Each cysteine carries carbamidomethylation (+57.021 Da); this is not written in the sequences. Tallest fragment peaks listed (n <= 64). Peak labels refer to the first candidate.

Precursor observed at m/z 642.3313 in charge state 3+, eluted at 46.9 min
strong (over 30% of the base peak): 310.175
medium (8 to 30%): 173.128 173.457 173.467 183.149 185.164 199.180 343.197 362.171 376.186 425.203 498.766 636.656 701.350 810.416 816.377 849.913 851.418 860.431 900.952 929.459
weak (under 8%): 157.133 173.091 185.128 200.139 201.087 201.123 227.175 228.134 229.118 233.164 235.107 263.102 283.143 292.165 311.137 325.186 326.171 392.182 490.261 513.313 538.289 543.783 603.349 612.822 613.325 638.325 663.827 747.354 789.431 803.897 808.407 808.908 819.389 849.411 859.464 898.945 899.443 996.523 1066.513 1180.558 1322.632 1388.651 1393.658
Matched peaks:
y2: 310.175
y3: 425.203
y4: 538.289
y5: 701.350
y6: 816.377
y7: 929.459
y8: 1066.513
y9: 1180.558
y11: 1322.632
y14^2+: 849.411
y15^2+: 898.945
b3: 343.197
b4: 490.261
b5: 603.349
b8: 859.464
b9: 996.523
b9^2+: 498.766
b11^2+: 612.822
b14^2+: 808.407
y2-H2O: 292.165
b3-H2O: 325.186
b3-NH3: 326.171
precursor-NH3^3+: 636.656
int. IA-CO: 157.133
int. IA: 185.128
int. ID-CO: 201.123
int. ID: 229.118
int. DF-CO: 235.107
int. DF: 263.102
int. VDF: 362.171
int. DFI: 376.186
int. IDY: 392.182
b11^2+ M+1: 613.325
b14^2+ M+1: 808.908
y14^2+ M+1: 849.913
y15^2+ M+1: 899.443
Best candidate: KVDFIAANHIDYIDYK
P(correct): 99%
Other possibilities: none
Modifications: none; Chemical formula: C90H133N21O26; Bond coverage: 13 of 15; Stretches of unproven order: Y15-K16

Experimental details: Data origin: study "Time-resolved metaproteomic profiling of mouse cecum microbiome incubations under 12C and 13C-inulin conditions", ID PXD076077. Mouse cecal microbial communities were incubated anaerobically in diluted medium with inulin, either unlabeled or uniformly 13C-labeled, to trace substrate assimilation into proteins by proteomic stable isotope probing. Samples were taken over a 24-hour time course (0–24 h) with biological replicates and analysed by label-free metaproteomics. Cecal microbial cells incubated anaerobically at 37 °C in 10-fold diluted Gifu medium with 4 g/l inulin or U-13C-inulin; proteins trypsin-digested; label-free DDA LC-MS/MS on Orbitrap Fusion. The sample was digested using trypsin. Instrument: Orbitrap Fusion, HCD.